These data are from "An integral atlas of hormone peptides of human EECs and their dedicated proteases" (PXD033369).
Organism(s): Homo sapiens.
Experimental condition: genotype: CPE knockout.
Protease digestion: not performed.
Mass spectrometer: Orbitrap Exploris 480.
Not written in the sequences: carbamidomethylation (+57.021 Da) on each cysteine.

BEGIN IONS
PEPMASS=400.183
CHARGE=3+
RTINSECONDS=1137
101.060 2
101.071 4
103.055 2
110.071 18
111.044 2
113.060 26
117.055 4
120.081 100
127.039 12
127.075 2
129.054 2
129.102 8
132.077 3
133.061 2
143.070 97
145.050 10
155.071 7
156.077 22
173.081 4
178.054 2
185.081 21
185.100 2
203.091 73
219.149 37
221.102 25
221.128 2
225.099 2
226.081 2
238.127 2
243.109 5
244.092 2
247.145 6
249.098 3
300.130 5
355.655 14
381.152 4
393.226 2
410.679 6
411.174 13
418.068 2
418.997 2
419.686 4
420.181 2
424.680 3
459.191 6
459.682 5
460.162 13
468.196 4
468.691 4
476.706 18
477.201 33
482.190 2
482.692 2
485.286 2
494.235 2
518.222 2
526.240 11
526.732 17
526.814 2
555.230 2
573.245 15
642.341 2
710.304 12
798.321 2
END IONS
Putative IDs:
1) FVNQHLCGSH	90%
Modifications: only the fixed ones | Elemental formula: C51H75N17O15S | Theoretical neutral mass: 1197.5349 Da | Share of listed intensity explained: 43% | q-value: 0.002 | Neutral mass: 1197.527 Da | Stretches of unproven order: none
Matched peaks:
Imm-F: 120.081
a2: 219.149
y1: 156.077
y8(2+): 476.706
Imm-H: 110.071
y5: 573.245
y6(2+): 355.655
y4: 460.162
y7-NH3(2+): 411.174
y6: 710.304
y9(2+): 526.240
y7-H2O(2+): 410.679
b2: 247.145
y3: 300.130
y2: 243.109
y7(2+): 419.686
y8-NH3(2+): 468.196
Imm-Q: 101.071
y5-H2O: 555.230
y2-H2O: 225.099